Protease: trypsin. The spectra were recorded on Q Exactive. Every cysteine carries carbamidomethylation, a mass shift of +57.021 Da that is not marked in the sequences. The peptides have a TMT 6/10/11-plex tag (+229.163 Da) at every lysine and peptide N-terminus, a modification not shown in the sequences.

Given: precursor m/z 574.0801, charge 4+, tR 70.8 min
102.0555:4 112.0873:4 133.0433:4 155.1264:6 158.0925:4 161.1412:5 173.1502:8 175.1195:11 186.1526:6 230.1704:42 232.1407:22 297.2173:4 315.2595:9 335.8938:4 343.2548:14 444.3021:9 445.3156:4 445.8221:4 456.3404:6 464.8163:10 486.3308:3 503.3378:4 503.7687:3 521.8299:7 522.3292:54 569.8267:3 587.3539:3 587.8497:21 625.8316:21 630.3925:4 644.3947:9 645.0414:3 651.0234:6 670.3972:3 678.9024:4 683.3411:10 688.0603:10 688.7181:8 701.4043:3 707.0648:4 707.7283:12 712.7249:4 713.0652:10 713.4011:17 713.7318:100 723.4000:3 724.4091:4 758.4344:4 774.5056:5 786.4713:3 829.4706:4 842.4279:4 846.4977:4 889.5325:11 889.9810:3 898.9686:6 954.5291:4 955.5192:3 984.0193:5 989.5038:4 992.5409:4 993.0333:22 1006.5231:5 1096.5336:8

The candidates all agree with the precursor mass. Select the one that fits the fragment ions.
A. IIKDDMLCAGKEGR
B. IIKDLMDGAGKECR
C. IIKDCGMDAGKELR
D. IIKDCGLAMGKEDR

(A)
Ion types: b and y; matched: 18 for A, 10 for B, 8 for C and 7 for D.

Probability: 99%
Annotation: Imm-E = 102.0555; Imm-R-NH3 = 112.0873; Imm-C(cam) = 133.0433; y1-NH3 = 158.0925; y1 = 175.1195; whole tag = 230.1704; y2 = 232.1407; a1 = 315.2595; b1 = 343.2548; b2 = 456.3404; b4^2+ = 464.8163; y7^2+ = 503.7687; b5^2+ = 522.3292; parent-NH3^4+ = 569.8267; b6^2+ = 587.8497; y9^2+ = 625.8316; b7^2+ = 644.3947; b11^3+ = 645.0414; y13^3+ = 651.0234; y10^2+ = 683.3411; b12^3+ = 688.0603; internal-IKDD = 701.4043; b13^3+ = 707.0648; b8^2+ = 724.4091; y5-NH3 = 758.4344; y6-NH3 = 829.4706; y6 = 846.4977; y7-NH3 = 989.5038; y7 = 1006.5231